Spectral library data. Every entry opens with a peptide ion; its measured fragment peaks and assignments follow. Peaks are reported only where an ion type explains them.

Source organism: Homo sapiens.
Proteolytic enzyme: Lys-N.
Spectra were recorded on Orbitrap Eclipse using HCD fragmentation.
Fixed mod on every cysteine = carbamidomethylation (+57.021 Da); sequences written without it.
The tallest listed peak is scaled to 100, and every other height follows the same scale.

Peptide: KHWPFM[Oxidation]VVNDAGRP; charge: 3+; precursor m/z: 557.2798
120.081, 24 [immonium F]
159.091, 14 [immonium W]
266.160, 8 [b2]
400.228, 30 [y4]
422.202, 19 [b6^2]
452.244, 16 [b3]
471.737, 11 [b7^2]
472.239, 11 [b7^2 isotope]
515.254, 26 [y5]
629.297, 100 [y6]
728.368, 33 [y7]
827.442, 17 [y8]
942.467, 15 [b7]
Estimated confidence: confident, 99%